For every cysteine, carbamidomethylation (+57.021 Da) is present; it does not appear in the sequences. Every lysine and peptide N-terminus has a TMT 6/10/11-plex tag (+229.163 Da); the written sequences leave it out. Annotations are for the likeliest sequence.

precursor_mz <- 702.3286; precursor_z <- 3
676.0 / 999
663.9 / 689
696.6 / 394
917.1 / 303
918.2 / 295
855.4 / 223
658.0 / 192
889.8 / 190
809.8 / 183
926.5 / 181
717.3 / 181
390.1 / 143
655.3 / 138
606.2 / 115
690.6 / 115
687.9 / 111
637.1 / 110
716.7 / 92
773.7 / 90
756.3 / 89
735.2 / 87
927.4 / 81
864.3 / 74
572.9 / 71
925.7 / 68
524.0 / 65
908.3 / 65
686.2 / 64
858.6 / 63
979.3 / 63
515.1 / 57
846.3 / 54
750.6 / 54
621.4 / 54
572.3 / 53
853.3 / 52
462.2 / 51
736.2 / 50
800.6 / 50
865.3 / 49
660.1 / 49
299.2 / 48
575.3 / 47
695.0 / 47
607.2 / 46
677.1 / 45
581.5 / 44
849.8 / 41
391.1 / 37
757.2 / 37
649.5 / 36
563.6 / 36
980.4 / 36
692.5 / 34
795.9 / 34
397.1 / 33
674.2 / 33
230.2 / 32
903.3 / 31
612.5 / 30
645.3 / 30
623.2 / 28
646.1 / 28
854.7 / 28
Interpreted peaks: 390.1 y3 | 606.2 y5 | 735.2 y6 | 864.3 y7 | 979.3 y8 | 716.7 y12++ | 773.7 y13++ | 855.4 y14++ | 397.1 b1 | 621.4 b8++ | 462.2 b2-H3PO4 | 575.3 b3-H3PO4 | 655.3 b3-H2O | 756.3 b4-H2O | 572.3 b8-H3PO4++ | 637.1 b9-H3PO4++ | 809.8 b12-H3PO4++ | 917.1 b14-H3PO4++ | 645.3 a3 | 696.6 precursor-H2O+++ | 391.1 y3 isotope | 607.2 y5 isotope | 736.2 y6 isotope | 757.2 b4-H2O isotope | 865.3 y7 isotope | 980.4 y8 isotope
Assignment: S[Phospho]YLTPVRDEESESQR (near certain, 99%)
Elemental formula: C82[13C]4H139N23[15N]O35P
Precursor error: -1.8 ppm
Share of listed intensity explained: 38%
Source protein: Protein phosphatase 1 regulatory subunit 12A (PPP1R12A, O14974)
Protein positions: 668-682
Order not shown by the fragments: T4-R7, S11-E12, S13-R15

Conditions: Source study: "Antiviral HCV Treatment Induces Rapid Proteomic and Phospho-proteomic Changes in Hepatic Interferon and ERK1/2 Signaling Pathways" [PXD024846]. Sample from Homo sapiens. Conditions of this sample: material: liver biopsy; clinical group: chronic hepatitis C virus infection; treatment: before and after direct-acting antiviral therapy mixed in TMT plex. Which instrument? Orbitrap Fusion. Fragments were measured at unit resolution, so match them within 0.5 m/z.